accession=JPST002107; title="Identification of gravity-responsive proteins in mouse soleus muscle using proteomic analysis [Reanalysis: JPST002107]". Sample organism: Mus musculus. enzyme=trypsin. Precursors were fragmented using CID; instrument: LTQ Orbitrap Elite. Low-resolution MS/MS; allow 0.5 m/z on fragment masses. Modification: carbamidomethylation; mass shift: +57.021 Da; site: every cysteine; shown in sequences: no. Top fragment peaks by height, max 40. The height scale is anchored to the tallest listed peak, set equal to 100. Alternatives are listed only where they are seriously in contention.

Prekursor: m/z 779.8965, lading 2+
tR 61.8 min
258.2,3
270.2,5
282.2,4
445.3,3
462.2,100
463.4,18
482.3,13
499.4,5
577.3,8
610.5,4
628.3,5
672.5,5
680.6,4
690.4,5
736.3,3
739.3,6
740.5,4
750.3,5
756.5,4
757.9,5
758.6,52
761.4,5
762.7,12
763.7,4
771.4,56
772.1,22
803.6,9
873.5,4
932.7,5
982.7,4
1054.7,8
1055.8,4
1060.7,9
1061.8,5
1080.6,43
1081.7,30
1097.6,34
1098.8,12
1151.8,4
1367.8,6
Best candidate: [+43.0058]-RVAEQELLDASER
Posterior probability: 0.80
Could also be: none of these (prob. 0.20)
Precursor neutral mass: 1557.778 Da
Labelled peaks:
258.2,3 (unknown)
270.2,5 (unknown)
282.2,4 (b2-NH3)
445.3,3 (y4-NH3)
462.2,100 (y4)
463.4,18 (y4 isotope)
482.3,13 (b4-NH3)
499.4,5 (b4)
577.3,8 (y5)
610.5,4 (b5-NH3)
628.3,5 (unknown)
672.5,5 (y6-H2O)
680.6,4 (y12(2+))
690.4,5 (y6)
736.3,3 (unknown)
739.3,6 (unknown)
740.5,4 (unknown)
750.3,5 (unknown)
756.5,4 (b6)
757.9,5 (unknown)
758.6,52 (unknown)
761.4,5 (unknown)
762.7,12 (unknown)
763.7,4 (unknown)
771.4,56 (precursor-H2O(2+))
772.1,22 (unknown)
803.6,9 (y7)
873.5,4 (unknown)
932.7,5 (y8)
982.7,4 (b8)
1054.7,8 (unknown)
1055.8,4 (unknown)
1060.7,9 (y9)
1061.8,5 (y9 isotope)
1080.6,43 (b9-NH3)
1081.7,30 (b9-NH3 isotope)
1097.6,34 (b9)
1098.8,12 (unknown)
1151.8,4 (b10-NH3)
1367.8,6 (b12-NH3)